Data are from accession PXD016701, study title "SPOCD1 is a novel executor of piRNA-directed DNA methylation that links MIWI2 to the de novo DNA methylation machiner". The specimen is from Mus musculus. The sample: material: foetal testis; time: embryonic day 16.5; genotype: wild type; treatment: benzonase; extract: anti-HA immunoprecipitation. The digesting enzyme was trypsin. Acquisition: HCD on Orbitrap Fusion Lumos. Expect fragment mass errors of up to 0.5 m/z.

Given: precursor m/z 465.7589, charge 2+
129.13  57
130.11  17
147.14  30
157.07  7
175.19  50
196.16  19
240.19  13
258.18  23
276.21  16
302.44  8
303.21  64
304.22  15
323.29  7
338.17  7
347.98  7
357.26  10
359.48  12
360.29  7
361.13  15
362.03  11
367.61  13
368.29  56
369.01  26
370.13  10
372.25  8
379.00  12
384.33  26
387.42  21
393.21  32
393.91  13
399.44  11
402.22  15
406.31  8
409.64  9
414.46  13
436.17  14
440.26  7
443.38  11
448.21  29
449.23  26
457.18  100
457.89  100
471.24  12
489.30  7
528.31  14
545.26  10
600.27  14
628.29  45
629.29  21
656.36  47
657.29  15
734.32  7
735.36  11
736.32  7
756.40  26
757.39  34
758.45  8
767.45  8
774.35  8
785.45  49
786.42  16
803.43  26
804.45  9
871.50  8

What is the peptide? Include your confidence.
{"RSSAAPSVR": "90%"}

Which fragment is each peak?
| m/z | ion |
|---|---|
| 175.19 | y1+ |
| 361.13 | y3+ |
| 600.27 | y6+ |
| 774.35 | y8+ |
| 402.22 | b4+ |
| 756.40 | b8+ |
| 157.07 | y1-H2O+ |
| 440.26 | y4-H2O+ |
| 384.33 | b4-H2O+ |
| 129.13 | a1+ |
| 303.21 | a3+ |
| 457.18 | precursor-H2O++ |